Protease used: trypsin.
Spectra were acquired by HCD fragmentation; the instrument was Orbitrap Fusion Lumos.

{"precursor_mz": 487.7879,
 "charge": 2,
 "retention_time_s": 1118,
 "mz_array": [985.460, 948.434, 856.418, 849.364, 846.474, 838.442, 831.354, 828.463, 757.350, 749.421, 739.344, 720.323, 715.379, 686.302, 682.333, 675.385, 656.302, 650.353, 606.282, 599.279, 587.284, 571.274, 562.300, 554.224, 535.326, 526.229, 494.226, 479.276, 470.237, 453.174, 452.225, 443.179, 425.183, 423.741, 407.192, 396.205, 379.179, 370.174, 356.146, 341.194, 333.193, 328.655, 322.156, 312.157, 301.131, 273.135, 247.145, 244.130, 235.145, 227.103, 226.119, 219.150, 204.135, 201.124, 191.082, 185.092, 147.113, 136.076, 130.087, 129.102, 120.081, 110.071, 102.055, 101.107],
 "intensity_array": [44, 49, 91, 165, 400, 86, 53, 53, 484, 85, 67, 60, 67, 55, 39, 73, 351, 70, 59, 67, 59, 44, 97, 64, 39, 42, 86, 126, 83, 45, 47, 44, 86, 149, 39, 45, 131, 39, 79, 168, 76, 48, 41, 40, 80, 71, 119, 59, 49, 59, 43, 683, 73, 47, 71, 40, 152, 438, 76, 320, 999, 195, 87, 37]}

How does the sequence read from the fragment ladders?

The precursor, m/z 487.7879 with charge state 2+, has neutral mass 973.561 Da.

y series | from C-terminus | start H2O + H+ (19.018):
y1 147.113: +128.095 = K
y? 535.326: +388.213 = a gap that this step does not resolve
y? 650.353: +115.027 = D
y? 749.421: +99.068 = V
y? 846.474: +97.053 = P
Gap from the last y ion to MH+: 128.09 = K

Series: b; read from: N-terminus; start: a proton (1.007):
b? 715.379: +714.372 = a gap that this step does not resolve
b? 828.463: +113.084 = L/I
Step from the last b ion to MH+ less water: 128.09 = K

From b 715.379, y 535.326 and the neutral mass: 275.13 = a mass that would fit F + Q, or K + M(+15.99)

That gives KPVD[gap 275.13]LK; these steps do not settle the rest. L is written for L/I.

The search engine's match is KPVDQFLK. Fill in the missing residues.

- QF: calculated 275.127, observed 275.13
The whole peptide comes to 973.560 Da, against 973.561 measured.

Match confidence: 99%
Peak annotations: a1 at 101.107 | imm. F at 120.081 | y1-H2O at 129.102 | y1-NH3 at 130.087 | y1 at 147.113 | PVD internal at 312.157 | y7²⁺ at 423.741 | prec-NH3²⁺ at 479.276 | y4 at 535.326 | PVDQF internal at 587.284 | y5 at 650.353 | b6 at 715.379 | y6 at 749.421 | b7 at 828.463 | y7 at 846.474
Likely also present: FVYDKSPEEVTGEEHGK, 4+, precursor 488.48. Ions: y2 at 204.135 | b2 at 247.145 | y3 at 341.194 | y4 at 470.237 | y5 at 599.279 | y6 at 656.302 | y7 at 757.350 | y8 at 856.418 | y9 at 985.460